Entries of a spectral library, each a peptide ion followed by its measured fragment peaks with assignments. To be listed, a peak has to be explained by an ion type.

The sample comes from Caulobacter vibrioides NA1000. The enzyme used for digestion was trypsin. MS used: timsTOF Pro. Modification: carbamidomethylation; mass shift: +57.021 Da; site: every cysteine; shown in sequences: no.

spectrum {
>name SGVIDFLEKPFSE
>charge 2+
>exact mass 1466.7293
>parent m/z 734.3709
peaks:
mz 736.348 abund 100 y(6), mz 849.431 abund 88 y(7), mz 1111.529 abund 87 y(9), mz 996.500 abund 61 y(8), mz 619.307 abund 59 b(6), mz 244.127 abund 56 b(3), mz 479.212 abund 43 y(4), mz 472.239 abund 41 b(5), mz 607.309 abund 36 y(5), mz 1224.617 abund 28 y(10)
mz 601.294 abund 23 b(6)-18, mz 329.215 abund 22 a(4), mz 613.311 abund 22 y(10)(2+)+i, mz 357.209 abund 21 b(4), mz 612.805 abund 20 y(10)(2+), mz 732.390 abund 20 b(7), mz 376.182 abund 14 int(IDF), mz 454.228 abund 11 b(5)-18
}
How sure: very high, 99%

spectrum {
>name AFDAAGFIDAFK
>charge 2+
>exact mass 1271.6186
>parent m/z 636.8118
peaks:
mz 797.422 abund 100 y(7), mz 334.138 abund 58 b(3), mz 939.497 abund 28 y(9), mz 868.464 abund 27 y(8), mz 1055.514 abund 24 y(10)+i, mz 1054.519 abund 24 y(10), mz 405.177 abund 19 b(4), mz 593.338 abund 13 y(5), mz 480.242 abund 12 y(4), mz 740.399 abund 9 y(6)
mz 219.113 abund 8 b(2), mz 628.308 abund 7 precursor-17(2+)
}
How sure: very high, 99%

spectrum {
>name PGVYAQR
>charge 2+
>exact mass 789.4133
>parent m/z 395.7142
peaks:
mz 693.365 abund 100 y(6), mz 537.278 abund 45 y(4), mz 636.345 abund 19 y(5), mz 374.212 abund 10 y(3), mz 676.341 abund 4 y(6)-17, mz 254.154 abund 2 b(3), mz 320.158 abund 1 int(GVY), mz 357.191 abund 1 y(3)-17
}
How sure: very high, 98%